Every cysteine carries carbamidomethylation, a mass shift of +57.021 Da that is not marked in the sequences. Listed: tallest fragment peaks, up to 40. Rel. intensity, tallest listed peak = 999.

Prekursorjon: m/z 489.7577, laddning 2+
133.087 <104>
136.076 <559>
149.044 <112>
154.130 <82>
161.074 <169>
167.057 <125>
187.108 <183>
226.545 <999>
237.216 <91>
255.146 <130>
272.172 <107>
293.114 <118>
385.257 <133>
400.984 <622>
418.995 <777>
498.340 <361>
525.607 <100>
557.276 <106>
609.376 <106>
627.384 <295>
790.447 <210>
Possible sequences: {"GMYEILPR": "near certain, 99%"}
Modified residues: none
Elemental formula: C44H71N11O12S
Theoretical neutral mass: 977.5004 Da
Mass error: +0.4 ppm
Backbone bonds with an ion: 5 of 7
Protein: Nucleotide-binding protein (SAMN02745226_00304, A0A1M7RXR4)
Location: 178-185
Neutral mass: 977.501 Da
Residues whose order the peaks leave open: G1-M2, P7-R8
Ion assignments:
Y immonium	136.076
a2	161.074
y2-NH3	255.146
y2	272.172
y3	385.257
y4	498.340
y5-H2O	609.376
y5	627.384
y6	790.447

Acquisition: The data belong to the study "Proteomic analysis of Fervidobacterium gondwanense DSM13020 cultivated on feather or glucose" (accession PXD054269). Taxon: Fervidobacterium gondwanense DSM 13020. The study asks which enzymes thermophilic Fervidobacterium strains use to degrade feather keratin, comparing cells grown on chicken feather or glucose as sole carbon source. This dataset covers the non-keratinolytic strain F. gondwanense DSM 13020, used as a negative control, with both cellular proteome and exoproteome analysed by label-free shotgun proteomics. Sample details: strain: DSM 13020; genome: CP126501. Proteins were digested with trypsin. Data were collected on Orbitrap Exploris 480.